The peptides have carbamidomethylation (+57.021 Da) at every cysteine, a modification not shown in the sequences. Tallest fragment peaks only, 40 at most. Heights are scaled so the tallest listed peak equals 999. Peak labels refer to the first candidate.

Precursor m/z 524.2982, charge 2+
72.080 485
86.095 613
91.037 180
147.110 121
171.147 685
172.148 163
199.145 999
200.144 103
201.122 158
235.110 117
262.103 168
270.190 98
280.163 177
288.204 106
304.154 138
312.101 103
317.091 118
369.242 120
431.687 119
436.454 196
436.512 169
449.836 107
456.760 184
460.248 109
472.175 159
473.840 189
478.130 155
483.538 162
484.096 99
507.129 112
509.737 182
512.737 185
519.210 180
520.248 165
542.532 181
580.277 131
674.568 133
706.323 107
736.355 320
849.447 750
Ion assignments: 580.277: y5; 736.355: y7; 849.447: y8; 199.145: b2; 171.147: a2; 72.080: immonium V; 86.095: immonium L/I
Suggested sequence: VVLGVGFNDK
Confidence: 0.90
Modifications: none | Backbone bonds with an ion: 3 of 9 | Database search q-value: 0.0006 | Source protein: NAD(P)/FAD-dependent oxidoreductase (trxB, I3R3D5) | Residues: 111-120 | Protein's organism: Haloferax mediterranei

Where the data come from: Origin (species): Haloferax mediterranei ATCC 33500. Recorded for this sample: strain: R-4 (ATCC 33500); material: membrane fraction (detergent micelles); genotype: wild type; treatment: anaerobic with 50 mM nitrate (denitrifying); time: 6 days anaerobic incubation; medium: 20% salt water with 0.5% yeast extract; extract: Triton X-100 solubilised membrane proteins; method: reversed-phase peptide LC, positive ESI QTOF, Auto MS/MS. Digestion enzyme: trypsin. Spectra were acquired by CID fragmentation.